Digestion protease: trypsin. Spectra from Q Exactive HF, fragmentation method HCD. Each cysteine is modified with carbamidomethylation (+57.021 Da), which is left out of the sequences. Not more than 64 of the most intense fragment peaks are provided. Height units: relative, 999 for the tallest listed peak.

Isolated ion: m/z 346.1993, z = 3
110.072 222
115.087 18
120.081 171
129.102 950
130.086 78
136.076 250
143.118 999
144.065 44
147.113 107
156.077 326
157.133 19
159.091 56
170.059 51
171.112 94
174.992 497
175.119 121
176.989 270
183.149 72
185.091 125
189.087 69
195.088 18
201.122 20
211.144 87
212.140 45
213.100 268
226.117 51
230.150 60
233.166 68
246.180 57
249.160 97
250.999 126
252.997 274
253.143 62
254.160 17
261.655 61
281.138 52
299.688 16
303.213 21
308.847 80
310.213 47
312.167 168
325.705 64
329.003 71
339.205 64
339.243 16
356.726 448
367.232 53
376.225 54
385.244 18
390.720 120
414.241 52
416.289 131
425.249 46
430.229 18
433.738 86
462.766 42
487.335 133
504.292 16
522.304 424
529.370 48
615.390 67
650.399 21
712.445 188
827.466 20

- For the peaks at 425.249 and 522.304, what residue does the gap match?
  A difference of 97.055 is observed; it matches proline (P), residue mass 97.053.

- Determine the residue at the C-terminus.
  H (histidine).

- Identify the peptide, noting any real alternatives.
  GIDTKPLVGH
Estimated confidence: confident

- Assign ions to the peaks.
  110.07 immonium H, 143.12 a2, 156.08 y1, 171.11 b2, 195.09 y2-H2O, 213.10 y2, 261.66 y5 2+, 310.21 internal PLV, 312.17 y3, 325.71 y6 2+, 367.23 internal PLVG, 376.23 y7 2+, 425.25 y4, 433.74 y8 2+, 522.30 y5, 650.40 y6

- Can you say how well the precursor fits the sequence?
  Computed m/z 346.1977, giving +4.6 ppm error.

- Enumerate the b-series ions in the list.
  b2.

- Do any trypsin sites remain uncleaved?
  No missed cleavages.

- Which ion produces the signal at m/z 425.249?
  mz=425.249; ion=y4; description=the last 4 residues (LVGH), charge 1+